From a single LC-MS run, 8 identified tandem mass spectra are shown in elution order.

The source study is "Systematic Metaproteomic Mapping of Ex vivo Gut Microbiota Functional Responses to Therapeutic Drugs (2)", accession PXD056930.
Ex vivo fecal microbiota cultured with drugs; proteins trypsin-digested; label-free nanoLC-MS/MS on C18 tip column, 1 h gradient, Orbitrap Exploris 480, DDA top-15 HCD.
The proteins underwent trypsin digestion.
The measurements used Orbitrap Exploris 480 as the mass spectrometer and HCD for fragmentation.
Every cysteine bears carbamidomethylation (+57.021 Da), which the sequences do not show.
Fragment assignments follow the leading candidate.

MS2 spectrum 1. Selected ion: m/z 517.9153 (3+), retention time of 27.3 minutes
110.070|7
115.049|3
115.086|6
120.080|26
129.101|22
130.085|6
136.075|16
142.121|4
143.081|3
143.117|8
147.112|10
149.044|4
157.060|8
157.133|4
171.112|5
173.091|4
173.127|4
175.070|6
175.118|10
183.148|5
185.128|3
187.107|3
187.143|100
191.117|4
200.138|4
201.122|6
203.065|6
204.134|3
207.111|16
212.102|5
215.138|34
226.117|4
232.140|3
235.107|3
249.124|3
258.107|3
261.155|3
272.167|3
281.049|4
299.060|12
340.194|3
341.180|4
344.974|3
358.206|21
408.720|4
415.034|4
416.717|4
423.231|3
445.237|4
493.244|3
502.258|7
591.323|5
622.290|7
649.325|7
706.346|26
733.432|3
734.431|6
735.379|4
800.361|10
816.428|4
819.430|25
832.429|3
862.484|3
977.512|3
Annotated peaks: 175.12 y1; 232.14 y2; 734.43 y7; 862.48 y8; 977.51 y9; 203.07 b2; 423.23 y8-NH3^2; 175.07 a2; 120.08 F immonium
Possible peptides:
1. SDDGSLDQGGKLFGR | 90%
Modifications: none
Formula: C64H102N20O25
Calculated mass: 1550.7325 Da
Residues whose order the peaks leave open: S1-D2, D3-L6, G9-F13
Further peaks fit a co-eluting peptide: TIIGFGSPNK [z=2] - 147.11 y1; 215.14 b2; 261.16 y2; 358.21 y3; 445.24 y4; 502.26 y5; 649.33 y6; 706.35 y7; 819.43 y8

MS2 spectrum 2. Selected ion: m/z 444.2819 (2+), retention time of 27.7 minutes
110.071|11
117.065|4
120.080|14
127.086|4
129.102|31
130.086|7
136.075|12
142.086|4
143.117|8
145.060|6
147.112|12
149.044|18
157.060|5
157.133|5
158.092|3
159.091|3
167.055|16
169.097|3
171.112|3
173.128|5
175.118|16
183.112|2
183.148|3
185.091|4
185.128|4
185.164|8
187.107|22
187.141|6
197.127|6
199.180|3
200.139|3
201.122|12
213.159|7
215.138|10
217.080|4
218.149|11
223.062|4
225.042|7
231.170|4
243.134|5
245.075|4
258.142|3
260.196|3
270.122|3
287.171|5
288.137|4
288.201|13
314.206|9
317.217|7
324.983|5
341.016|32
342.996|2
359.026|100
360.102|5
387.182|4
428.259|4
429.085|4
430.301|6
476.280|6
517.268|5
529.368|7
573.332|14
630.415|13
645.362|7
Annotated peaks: 147.11 y1; 218.15 y2; 317.22 y3; 430.30 y4; 529.37 y5; 630.42 y6; 145.06 b2; 258.14 b3; 129.10 y1-H2O; 130.09 y1-NH3; 200.14 y2-H2O; 201.12 y2-NH3; 117.07 a2
Possible peptides:
1. SGLTVLVAK | 99%
Modifications: none
Formula: C40H74N10O12
Calculated mass: 886.5488 Da
Residues whose order the peaks leave open: S1-G2

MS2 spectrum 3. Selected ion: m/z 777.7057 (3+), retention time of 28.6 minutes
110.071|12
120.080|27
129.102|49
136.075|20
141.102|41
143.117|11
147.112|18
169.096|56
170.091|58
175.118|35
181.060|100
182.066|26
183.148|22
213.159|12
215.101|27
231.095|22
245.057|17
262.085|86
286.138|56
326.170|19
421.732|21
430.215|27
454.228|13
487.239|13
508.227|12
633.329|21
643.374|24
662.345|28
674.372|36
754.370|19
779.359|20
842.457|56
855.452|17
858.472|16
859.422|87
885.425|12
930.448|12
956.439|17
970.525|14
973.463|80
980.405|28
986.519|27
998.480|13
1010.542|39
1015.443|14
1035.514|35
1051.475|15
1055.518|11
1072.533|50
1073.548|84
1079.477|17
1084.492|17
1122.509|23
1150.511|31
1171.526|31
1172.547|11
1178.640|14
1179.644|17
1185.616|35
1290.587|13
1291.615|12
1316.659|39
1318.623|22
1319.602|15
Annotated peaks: 175.12 y1; 633.33 y6; 859.42 y8; 430.22 y8^2; 973.46 y9; 487.24 y9^2; 1072.53 y10; 1185.62 y11; 1316.66 y12; 930.45 y17^2; 1035.51 y19^2; 262.09 b2; 1015.44 b9; 956.44 y9-NH3; 245.06 b2-NH3; 326.17 int PID; 454.23 int PIDQ
Possible peptides:
1. NM(+15.99)PIDQSNVMLVNPETGKGDR | 90%
Modifications: oxidation on M2
Formula: C95H159N29O35S2
Calculated mass: 2330.0995 Da
Residues whose order the peaks leave open: N1-M2, P3-I4, D5-V9, P14-E15, T16-D20

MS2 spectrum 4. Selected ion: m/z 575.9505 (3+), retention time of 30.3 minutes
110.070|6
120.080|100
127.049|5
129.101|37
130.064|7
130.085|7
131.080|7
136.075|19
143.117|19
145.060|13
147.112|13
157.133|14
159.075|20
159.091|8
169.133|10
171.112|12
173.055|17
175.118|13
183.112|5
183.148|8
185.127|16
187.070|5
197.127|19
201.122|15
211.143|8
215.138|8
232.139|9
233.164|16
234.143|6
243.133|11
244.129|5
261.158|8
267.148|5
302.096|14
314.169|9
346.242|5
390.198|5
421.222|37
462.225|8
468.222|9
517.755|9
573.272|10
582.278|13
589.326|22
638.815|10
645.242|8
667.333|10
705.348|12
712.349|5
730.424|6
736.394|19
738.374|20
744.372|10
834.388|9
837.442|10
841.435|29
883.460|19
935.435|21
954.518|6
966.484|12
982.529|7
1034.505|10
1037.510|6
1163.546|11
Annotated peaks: 147.11 y1; 346.24 y3; 589.33 y6; 736.39 y7; 883.46 y8; 982.53 y9; 159.08 b2; 645.24 b7; 129.10 y1-H2O; 130.09 y1-NH3; 201.12 y2-NH3; 131.08 a2; 314.17 int DVV; 120.08 F immonium
Possible peptides:
1. TGAQDGDVVFFGADKAK | 99%
Modifications: none
Formula: C76H116N20O26
Calculated mass: 1724.8370 Da
Residues whose order the peaks leave open: T1-G2, A3-D7, G12-D14, K15-A16

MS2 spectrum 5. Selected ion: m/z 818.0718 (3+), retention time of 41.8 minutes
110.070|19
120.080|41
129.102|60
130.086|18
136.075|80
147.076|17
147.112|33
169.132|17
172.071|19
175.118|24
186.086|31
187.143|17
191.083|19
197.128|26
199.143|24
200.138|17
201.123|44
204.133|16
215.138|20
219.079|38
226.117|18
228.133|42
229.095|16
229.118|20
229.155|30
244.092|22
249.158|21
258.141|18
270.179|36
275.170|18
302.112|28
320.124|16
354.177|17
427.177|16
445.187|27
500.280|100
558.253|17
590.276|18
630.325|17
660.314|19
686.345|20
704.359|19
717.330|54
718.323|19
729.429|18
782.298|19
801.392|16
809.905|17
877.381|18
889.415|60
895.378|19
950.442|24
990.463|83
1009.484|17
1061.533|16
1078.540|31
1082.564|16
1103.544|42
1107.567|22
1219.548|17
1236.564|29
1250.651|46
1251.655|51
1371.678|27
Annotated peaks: 147.11 y1; 275.17 y2; 500.28 y4; 660.31 y5; 717.33 y6; 889.42 y8; 990.46 y9; 1103.54 y10; 219.08 b2; 320.12 b3; 1236.56 b13; 129.10 y1-H2O; 130.09 y1-NH3; 258.14 y2-NH3; 302.11 b3-H2O; 877.38 b9-H2O; 191.08 a2; 228.13 int GGI; 354.18 int PQQ; 120.08 F immonium
Possible peptides:
1. M(+15.99)ATFGGNSIINGGILTATGCPQQK | 90%
Modifications: oxidation on M1
Formula: C103H170N30O35S2
Calculated mass: 2451.1886 Da
Residues whose order the peaks leave open: M1-A2, F4-G13, A17-T18, P21-Q22

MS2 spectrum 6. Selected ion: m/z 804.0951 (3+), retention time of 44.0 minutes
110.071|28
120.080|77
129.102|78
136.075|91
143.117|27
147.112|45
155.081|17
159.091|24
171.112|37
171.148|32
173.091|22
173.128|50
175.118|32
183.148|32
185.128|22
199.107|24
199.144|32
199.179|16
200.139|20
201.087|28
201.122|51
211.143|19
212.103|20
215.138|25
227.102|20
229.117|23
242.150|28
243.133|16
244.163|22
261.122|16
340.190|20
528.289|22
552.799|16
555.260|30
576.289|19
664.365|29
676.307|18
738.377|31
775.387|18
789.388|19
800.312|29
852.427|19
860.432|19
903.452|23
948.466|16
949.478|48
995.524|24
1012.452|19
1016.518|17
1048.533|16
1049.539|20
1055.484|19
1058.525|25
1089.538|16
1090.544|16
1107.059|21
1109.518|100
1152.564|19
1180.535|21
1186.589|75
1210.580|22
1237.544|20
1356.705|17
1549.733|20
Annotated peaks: 147.11 y1; 676.31 y6; 789.39 y7; 860.43 y8; 1089.54 y10; 1186.59 y11; 1356.71 y13; 199.14 b2; 129.10 y1-H2O; 171.15 a2; 1090.54 y10 M+1
Possible peptides:
1. VVETLPSAVSAAVPTQALAEEAEK | 90%
Modifications: none
Formula: C105H176N26O38
Calculated mass: 2409.2639 Da
Residues whose order the peaks leave open: E3-A11, A12-V13, T15-Q16, A19-E23

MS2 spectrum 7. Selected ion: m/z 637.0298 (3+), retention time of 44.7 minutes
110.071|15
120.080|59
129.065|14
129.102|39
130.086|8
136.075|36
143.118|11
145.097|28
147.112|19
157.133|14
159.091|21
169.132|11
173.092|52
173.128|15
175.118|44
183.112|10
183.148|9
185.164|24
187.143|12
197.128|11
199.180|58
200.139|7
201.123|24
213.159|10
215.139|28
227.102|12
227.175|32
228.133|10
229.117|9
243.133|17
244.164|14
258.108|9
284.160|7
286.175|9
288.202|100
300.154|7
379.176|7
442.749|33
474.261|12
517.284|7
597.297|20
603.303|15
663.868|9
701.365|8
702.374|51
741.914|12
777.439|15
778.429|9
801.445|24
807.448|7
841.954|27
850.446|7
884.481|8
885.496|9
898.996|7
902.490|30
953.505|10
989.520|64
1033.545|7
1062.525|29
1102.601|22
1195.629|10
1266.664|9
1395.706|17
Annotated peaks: 175.12 y1; 288.20 y2; 442.75 y7^2; 663.87 y11^2; 741.91 y13^2; 777.44 y14^2; 841.95 y15^2; 227.18 b2; 199.18 a2; 228.13 int AGV; 258.11 int EAG; 597.30 int PDRID
Possible peptides:
1. LLEAGVTLIDPDRIDIR | 90%
Modifications: none
Formula: C84H145N23O27
Calculated mass: 1908.0680 Da
Residues whose order the peaks leave open: G5-V6, T7-D10, P11-D15

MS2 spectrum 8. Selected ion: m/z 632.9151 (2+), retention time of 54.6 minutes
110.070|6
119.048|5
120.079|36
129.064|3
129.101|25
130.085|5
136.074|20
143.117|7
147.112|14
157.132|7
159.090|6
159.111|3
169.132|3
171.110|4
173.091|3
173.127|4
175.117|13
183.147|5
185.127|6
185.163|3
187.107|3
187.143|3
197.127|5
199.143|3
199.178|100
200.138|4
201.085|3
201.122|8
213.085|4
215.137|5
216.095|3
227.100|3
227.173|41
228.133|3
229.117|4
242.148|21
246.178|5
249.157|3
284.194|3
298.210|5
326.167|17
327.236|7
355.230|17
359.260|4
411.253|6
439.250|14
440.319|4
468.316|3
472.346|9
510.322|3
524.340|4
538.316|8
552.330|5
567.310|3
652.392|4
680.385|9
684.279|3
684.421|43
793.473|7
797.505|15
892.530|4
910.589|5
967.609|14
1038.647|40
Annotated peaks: 147.11 y1; 246.18 y2; 359.26 y3; 472.35 y4; 684.42 y6; 797.51 y7; 910.59 y8; 967.61 y9; 1038.65 y10; 227.17 b2; 298.21 b3; 355.23 b4; 468.32 b5; 793.47 b8; 129.10 y1-H2O; 130.09 y1-NH3; 199.18 a2; 327.24 a4; 440.32 a5; 129.06 int AG; 143.12 int GI-CO; 157.13 int IA-CO; 171.11 int GI; 185.13 int IA; 201.12 int DL-CO; 213.09 int PD; 229.12 int DL; 242.15 int IAG; 284.19 int GIL; 326.17 int LPD; 439.25 int ILPD; 538.32 int PDLLV
Possible peptides:
1. LIAGILPDLLVK | 99%
Modifications: none
Formula: C61H109N13O15
Calculated mass: 1263.8166 Da
Residues whose order the peaks leave open: P7-D8